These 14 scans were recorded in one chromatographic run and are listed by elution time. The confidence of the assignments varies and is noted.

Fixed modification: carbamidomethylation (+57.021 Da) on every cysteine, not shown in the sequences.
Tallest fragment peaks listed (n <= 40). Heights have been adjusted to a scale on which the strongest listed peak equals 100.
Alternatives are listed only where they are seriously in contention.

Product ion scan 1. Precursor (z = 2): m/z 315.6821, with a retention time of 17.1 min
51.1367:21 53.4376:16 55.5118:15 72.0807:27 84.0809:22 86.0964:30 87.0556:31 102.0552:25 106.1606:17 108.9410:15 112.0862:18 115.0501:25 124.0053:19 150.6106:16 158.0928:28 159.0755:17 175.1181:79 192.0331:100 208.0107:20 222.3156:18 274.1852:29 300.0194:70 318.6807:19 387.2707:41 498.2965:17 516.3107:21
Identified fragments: nothing assigned
Peptide call: unknown

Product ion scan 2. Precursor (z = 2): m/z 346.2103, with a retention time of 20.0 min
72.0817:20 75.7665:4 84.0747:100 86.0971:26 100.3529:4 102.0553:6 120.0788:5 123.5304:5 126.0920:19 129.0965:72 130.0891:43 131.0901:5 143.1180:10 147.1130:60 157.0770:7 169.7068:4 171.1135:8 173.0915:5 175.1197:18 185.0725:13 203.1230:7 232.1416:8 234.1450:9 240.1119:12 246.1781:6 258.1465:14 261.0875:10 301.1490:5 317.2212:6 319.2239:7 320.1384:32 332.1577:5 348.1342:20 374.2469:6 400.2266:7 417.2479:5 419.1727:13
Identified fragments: nothing assigned
Peptide call: no reliable match

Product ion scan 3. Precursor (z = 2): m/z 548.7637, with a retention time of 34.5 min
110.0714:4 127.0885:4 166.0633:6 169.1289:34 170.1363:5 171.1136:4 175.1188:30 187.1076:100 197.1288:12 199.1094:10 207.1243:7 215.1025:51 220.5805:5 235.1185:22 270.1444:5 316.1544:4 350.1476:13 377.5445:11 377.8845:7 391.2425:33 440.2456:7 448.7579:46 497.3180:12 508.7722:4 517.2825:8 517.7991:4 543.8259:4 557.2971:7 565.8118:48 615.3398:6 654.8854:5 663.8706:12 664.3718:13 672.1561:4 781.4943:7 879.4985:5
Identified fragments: nothing assigned
Peptide call: unknown

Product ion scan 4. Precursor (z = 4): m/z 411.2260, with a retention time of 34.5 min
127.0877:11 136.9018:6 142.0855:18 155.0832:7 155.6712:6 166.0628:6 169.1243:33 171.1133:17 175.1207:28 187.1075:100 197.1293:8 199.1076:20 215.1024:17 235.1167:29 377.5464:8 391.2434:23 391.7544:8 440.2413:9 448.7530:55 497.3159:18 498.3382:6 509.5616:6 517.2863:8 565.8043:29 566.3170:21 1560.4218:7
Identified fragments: nothing assigned
Peptide call: no peptide assigned

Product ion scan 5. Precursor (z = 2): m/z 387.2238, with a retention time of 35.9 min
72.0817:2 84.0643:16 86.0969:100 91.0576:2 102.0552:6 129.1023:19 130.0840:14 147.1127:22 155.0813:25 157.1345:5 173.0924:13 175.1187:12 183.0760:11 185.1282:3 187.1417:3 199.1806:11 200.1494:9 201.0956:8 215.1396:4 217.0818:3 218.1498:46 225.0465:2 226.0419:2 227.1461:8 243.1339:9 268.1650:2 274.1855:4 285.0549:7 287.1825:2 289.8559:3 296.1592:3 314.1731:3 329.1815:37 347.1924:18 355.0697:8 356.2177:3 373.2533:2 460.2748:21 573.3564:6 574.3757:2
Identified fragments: y1 +K at 147.1127; y2 +A at 218.1498; y3 +E at 347.1924; y4 +L at 460.2748; y5 +L at 573.3564; y5^2 at 287.1825; b3 +EAL at 314.1731; y1-H2O at 129.1023; y1-NH3 at 130.0840; y3-H2O at 329.1815; b2-H2O at 183.0760; b3-H2O at 296.1592; a1 at 102.0552; a2 at 173.0924; int(AL-CO) at 157.1345; int(AL) at 185.1282; int(LE-CO) at 215.1396; int(LE) at 243.1339; int(LLE) at 356.2177; imm L/I at 86.0969
Peptide call: EALLEAK
Certainty: 0.85
Elemental formula: C34H60N8O12; Precursor error: -0.0 ppm; Backbone bonds with an ion: 5 of 6

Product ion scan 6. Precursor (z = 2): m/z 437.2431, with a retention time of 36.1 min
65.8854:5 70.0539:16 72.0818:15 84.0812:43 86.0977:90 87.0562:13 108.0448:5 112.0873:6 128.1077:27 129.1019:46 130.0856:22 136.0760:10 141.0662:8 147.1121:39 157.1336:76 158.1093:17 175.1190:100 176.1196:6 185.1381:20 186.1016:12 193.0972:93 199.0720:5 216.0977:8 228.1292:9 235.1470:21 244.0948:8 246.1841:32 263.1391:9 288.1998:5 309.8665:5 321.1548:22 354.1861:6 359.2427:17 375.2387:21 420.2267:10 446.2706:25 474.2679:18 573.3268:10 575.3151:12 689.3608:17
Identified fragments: y1 +R at 175.1190; y2 +I at 288.1998; y3 +S at 375.2387; y4 +A at 446.2706; y5 +E at 575.3151; y6 +N at 689.3608; a2 at 157.1336; imm L/I at 86.0977; imm N at 87.0562; imm R-NH3 at 112.0873
Peptide call: ALNEASIR
Certainty: 0.95
Elemental formula: C36H64N12O13; Precursor error: +0.1 ppm; Backbone bonds with an ion: 6 of 7

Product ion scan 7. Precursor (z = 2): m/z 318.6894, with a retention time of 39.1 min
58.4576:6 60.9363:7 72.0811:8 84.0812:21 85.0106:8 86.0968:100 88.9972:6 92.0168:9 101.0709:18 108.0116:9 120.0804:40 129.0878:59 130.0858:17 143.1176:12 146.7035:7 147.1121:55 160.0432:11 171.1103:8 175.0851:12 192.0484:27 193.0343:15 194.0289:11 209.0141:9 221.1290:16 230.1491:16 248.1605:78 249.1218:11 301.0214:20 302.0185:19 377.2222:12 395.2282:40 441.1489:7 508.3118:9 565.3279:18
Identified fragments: nothing assigned
Peptide call: no peptide assigned

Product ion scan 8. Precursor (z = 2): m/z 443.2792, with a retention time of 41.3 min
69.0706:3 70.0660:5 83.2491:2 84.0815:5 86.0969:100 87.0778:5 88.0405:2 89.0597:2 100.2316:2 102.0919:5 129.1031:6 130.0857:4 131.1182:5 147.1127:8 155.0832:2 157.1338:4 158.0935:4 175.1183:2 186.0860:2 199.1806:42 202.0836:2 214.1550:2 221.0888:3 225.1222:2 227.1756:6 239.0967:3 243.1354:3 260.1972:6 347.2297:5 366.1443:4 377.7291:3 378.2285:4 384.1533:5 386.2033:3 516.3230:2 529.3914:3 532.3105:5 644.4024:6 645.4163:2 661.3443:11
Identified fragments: nothing assigned
Peptide call: no peptide assigned

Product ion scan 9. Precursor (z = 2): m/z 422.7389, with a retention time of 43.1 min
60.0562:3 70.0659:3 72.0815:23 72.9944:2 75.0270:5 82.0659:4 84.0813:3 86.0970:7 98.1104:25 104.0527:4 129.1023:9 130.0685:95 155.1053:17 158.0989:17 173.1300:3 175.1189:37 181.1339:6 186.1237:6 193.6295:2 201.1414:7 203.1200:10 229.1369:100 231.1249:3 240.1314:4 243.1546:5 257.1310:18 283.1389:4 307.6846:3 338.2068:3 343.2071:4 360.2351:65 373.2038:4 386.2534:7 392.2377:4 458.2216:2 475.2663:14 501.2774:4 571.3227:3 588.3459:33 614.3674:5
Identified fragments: nothing assigned
Peptide call: none found

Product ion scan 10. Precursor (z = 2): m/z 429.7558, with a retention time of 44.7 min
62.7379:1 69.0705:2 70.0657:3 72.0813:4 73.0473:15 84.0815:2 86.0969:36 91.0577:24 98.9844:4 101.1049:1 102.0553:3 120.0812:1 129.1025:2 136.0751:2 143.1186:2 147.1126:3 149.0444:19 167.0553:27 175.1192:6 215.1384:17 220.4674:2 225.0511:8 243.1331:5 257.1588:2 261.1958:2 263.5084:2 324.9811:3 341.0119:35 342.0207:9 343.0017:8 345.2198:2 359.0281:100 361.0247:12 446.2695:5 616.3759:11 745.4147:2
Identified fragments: y1 +R at 175.1192; y3 +AV at 345.2198; y4 +T at 446.2695; y6 +GI at 616.3759; y7 +E at 745.4147; b2 +IE at 243.1331; y2-NH3 at 257.1588; a2 at 215.1384; imm V at 72.0813; imm L/I at 86.0969; imm E at 102.0553
Peptide call: IEGITAVR
Certainty: 0.80

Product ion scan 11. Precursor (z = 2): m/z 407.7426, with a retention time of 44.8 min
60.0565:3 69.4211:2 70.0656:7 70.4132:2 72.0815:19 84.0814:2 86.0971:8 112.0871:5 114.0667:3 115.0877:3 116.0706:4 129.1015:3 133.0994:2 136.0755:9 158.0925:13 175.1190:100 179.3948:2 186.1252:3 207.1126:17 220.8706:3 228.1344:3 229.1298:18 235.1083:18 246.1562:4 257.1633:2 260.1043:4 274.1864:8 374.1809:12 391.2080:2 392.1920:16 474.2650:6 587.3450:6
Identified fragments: y1 +R at 175.1190; y2 +V at 274.1864; y4 +AE at 474.2650; y5 +I at 587.3450; b3 +VAG at 228.1344; y1-NH3 at 158.0925; y2-NH3 at 257.1633; imm V at 72.0815; imm L/I at 86.0971; imm R-NH3 at 112.0871
Peptide call: VAGIAEVR
Certainty: 0.50

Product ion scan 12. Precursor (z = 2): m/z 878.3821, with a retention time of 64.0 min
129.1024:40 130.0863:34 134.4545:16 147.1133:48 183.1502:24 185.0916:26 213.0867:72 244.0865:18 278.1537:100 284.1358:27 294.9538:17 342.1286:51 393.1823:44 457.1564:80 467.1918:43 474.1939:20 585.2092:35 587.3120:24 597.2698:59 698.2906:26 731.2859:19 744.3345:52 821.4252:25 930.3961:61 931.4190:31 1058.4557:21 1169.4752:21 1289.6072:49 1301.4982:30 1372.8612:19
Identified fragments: y1 +K at 147.1133; y2 +M at 278.1537; y3 +D at 393.1823; y5 +GF at 597.2698; y6 +F at 744.3345; y8 +GE at 930.3961; y9 +Q at 1058.4557; b6 at 698.2906; y1-H2O at 129.1024; y1-NH3 at 130.0863; y10-NH3 at 1169.4752; a2 at 183.1502; int(PD-CO) at 185.0916; int(PD) at 213.0867; int(PDE) at 342.1286; int(PDED) at 457.1564; int(FGFD) at 467.1918; int(PDEDQ) at 585.2092
Peptide call: LPDEDQQGEFGFDMK
Certainty: 0.98
Elemental formula: C76H110N18O28S; Precursor error: +2.2 ppm; Backbone bonds with an ion: 7 of 14

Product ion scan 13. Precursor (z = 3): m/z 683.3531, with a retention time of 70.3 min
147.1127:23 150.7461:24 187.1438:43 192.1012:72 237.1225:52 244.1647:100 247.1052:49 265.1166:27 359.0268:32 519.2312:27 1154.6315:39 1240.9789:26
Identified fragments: y1 +K at 147.1127; y2 +P at 244.1647; y11 at 1154.6315; b2 +YT at 265.1166; b2-H2O at 247.1052; a2 at 237.1225
Peptide call: YTLADGSWIAVRPSGTEPK
Certainty: 0.60

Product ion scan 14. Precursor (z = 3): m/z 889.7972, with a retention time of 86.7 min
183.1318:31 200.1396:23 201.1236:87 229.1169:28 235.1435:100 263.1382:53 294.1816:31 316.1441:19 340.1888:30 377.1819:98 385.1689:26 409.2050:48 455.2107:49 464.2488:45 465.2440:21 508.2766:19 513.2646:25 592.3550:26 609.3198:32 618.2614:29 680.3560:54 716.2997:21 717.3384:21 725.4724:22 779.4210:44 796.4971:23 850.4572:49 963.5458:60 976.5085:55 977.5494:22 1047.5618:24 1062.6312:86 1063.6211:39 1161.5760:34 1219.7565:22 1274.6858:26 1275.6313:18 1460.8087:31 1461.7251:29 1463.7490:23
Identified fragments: nothing assigned
Peptide call: no confident match

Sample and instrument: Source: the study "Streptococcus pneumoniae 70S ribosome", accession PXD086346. The biological material was derived from Streptococcus pneumoniae TIGR4. Conditions of this sample: strain: TIGR4; material: purified 70S ribosome; extract: in-gel trypsin digest, three gel slices. Enzyme used for proteolysis: trypsin. Data acquired on Q Exactive HF.